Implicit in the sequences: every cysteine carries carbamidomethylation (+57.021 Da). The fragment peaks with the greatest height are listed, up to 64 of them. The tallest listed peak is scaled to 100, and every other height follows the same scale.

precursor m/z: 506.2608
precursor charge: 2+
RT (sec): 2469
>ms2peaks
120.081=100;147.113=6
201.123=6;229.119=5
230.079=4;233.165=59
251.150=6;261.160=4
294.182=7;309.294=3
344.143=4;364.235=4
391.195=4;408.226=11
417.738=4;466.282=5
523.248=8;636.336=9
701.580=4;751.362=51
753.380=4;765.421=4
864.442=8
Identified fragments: y1+ (147.11); y2+ (294.18); y3+ (408.23); y4+ (523.25); y5+ (636.34); y6+ (751.36); y7+ (864.44); b2+ (261.16); y3-NH3+ (391.20); a2+ (233.17); int. ID-CO (201.12); int. ID (229.12); int. DN (230.08); int. DLD (344.14); F immonium (120.08)
Proposed peptides:
  FIDLDNFK - secure, 99%
Modifications: none
Formula: C48H70N10O14
Calculated monoisotopic mass: 1010.5073 Da
Error: -0.2 ppm
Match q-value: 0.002
Protein: Diguanylate cyclase DgcP (dgcP, P76245)
Termini: one end was not made by the enzyme
Order taken from the database: none

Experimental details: Species in the dataset: Escherichia coli and Saccharomyces cerevisiae. The sample: material: recombinant Trx-Pol32 RBM (aa 248-264) fusion protein expressed in E. coli; treatment: in vitro kinase reaction with TAP-tagged Cdc5. Digestion protease: trypsin. MS/MS on Orbitrap Exploris 480, fragmentation by HCD.